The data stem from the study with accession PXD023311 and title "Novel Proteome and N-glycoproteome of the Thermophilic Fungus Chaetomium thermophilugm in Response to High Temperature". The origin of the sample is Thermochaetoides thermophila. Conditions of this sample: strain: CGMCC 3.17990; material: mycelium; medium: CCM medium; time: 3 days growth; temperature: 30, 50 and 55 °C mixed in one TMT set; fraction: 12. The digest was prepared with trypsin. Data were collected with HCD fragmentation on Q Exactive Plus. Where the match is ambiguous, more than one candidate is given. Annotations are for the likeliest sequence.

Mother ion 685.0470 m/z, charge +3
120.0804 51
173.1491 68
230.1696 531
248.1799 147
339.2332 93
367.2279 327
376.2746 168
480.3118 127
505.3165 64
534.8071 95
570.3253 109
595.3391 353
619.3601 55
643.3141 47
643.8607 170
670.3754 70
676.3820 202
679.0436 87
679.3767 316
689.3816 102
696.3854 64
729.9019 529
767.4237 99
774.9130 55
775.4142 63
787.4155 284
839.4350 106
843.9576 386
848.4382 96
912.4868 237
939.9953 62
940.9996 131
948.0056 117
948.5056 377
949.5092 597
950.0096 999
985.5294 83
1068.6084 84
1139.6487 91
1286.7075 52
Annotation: 376.2746: y1, 505.3165: y2, 619.3601: y3, 676.3820: y4, 787.4155: y12++, 843.9576: y13++, 367.2279: b1, 480.3118: b2, 689.3816: b10++, 774.9130: b12++, 839.4350: b13++, 339.2332: a1, 679.0436: p-H2O+++, 679.3767: p-NH3+++, 120.0804: immonium F, 230.1696: tag ion, 775.4142: b12++ isotope
Leading candidate: [TMT6plex]-HIVFTSVERGGNEK[TMT6plex] + a sodium ion in place of a proton (+21.982 Da) (site open), probability 40%
Measured neutral mass: 2052.119 Da